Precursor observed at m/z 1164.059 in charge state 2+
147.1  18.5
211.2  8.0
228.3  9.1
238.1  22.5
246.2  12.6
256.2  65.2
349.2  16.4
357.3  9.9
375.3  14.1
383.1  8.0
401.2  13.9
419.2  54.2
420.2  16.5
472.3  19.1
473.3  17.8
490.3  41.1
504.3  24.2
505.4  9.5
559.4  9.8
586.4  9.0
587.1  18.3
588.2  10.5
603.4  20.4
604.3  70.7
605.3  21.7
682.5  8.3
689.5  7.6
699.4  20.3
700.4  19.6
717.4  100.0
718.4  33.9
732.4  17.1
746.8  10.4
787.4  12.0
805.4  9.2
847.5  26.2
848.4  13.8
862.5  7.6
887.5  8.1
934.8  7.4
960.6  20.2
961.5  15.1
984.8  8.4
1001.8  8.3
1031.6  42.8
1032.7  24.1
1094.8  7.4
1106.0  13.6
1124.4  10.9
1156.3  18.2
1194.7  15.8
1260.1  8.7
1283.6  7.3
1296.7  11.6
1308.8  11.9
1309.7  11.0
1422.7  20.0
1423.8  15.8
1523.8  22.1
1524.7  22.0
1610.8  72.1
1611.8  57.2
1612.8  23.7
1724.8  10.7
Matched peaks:
- y1, 147.1
- a2 or y2-H2O, 228.3
- b2-H2O, 238.1
- y2, 246.2
- b2, 256.2
- y3-H2O, 357.3
- y3, 375.3
- b3-H2O, 401.2
- b3, 419.2
- b3 iso1, 420.2
- b4-H2O, 472.3
- b4, 490.3
- y4, 504.3
- y4 iso1, 505.4
- y5-NH3 or b5-H2O, 586.4
- y5, 603.4
- b5, 604.3
- b5 iso1, 605.3
- a6, 689.5
- b6-H2O, 699.4
- b6, 717.4
- b6 iso1, 718.4
- y6, 732.4
- b7-NH3, 787.4
- y7, 847.5
- y7 iso1, 848.4
- y15²⁺, 862.5
- b8-H2O, 887.5
- y8, 960.6
- y8 iso1, 961.5
- y9, 1031.6
- y9 iso1, 1032.7
- y10, 1194.7
- b11, 1296.7
- y11, 1308.8
- y11 iso1, 1309.7
- y12, 1422.7
- y12 iso1, 1423.8
- y13, 1523.8
- y13 iso1, 1524.7
- y14, 1610.8
- y14 iso1, 1611.8
- b15, 1724.8
Best match: (ac)-VNYANISTNNYALDEVEEVK [moderate]
Observed mass: 2326.103 Da

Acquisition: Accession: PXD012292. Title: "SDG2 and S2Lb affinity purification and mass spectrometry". The sample was prepared from Arabidopsis thaliana. The sample: material: seedlings; time: 10 days old. The protein sample was treated with trypsin for digestion. Acquisition was done on Orbitrap Fusion. MS2 resolution: low (0.5 m/z tolerance).